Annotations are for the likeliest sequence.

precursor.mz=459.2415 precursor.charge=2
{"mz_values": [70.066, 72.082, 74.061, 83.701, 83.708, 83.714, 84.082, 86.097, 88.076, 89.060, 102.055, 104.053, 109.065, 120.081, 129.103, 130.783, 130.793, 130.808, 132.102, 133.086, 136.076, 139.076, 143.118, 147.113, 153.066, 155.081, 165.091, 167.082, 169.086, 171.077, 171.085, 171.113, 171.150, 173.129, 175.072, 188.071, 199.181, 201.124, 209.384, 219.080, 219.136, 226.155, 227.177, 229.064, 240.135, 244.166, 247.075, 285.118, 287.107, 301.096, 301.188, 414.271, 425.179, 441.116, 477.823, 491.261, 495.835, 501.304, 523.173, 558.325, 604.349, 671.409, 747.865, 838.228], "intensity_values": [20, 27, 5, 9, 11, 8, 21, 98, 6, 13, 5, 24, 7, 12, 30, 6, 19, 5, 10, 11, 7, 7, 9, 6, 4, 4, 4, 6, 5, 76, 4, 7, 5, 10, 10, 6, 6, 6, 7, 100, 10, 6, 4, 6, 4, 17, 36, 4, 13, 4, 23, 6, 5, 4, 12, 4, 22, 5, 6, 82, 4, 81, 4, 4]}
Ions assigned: y1 +K 147.113, y2 +P 244.166, y3 +G 301.188, y4 +L 414.271, y5 +S 501.304, y6 +G 558.325, y7 +L 671.409, b2 +DM 247.075, y1-H2O 129.103, y2-H2O 226.155, b2-H2O 229.064, a2 219.080, internal-LG-CO 143.118, internal-GP 155.081, internal-LG 171.113, internal-SL-CO 173.129, internal-SL 201.124, immonium P 70.066, immonium K-NH3 84.082, immonium L/I 86.097, immonium M 104.053
Proposed peptides: {"DMLGSLGPK": "99%"}
Formula: C39H68N10O13S
Calculated mass: 916.4688 Da
Error: -0.4 ppm
Matched intensity: 59%
Bond coverage: 7 of 8
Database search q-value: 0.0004
Species: Homo sapiens
Observed mass: 916.468 Da

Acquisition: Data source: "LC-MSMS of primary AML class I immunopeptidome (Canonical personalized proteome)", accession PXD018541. Species of origin: Homo sapiens. Conditions of this sample: material: leukemic blasts; clinical group: acute myeloid leukemia; extract: MHC class I peptides. Enzyme: none (no digestion step). Instrument for these spectra: Q Exactive HF.